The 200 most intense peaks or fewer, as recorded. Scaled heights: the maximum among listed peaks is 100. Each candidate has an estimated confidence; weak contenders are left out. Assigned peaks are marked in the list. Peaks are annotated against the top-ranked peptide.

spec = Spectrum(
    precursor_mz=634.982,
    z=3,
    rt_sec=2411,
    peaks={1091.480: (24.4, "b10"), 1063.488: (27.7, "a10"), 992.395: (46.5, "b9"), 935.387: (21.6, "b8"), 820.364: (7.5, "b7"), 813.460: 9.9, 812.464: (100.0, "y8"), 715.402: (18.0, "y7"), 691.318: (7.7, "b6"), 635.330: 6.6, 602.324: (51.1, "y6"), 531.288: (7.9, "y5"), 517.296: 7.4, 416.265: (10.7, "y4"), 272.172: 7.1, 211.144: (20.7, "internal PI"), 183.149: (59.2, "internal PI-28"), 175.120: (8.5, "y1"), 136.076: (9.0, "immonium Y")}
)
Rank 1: YRDGAQEN[+0.9840]GVPIADAVAR
Probability: 0.99
Formula: C80H127N25O29; Calculated mass: 1901.9232 Da; Bond coverage: 10 of 17; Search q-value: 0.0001; Order not shown by the fragments: Y1-Q6, A15-A17

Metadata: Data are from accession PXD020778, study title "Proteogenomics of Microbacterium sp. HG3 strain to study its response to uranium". The sample analysed here came from Microbacterium sp. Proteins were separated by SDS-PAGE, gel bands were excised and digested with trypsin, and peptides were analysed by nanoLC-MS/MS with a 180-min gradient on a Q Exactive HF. Recorded for this sample: strain: HG3. Digestion enzyme: trypsin. Acquisition was done on Q Exactive HF.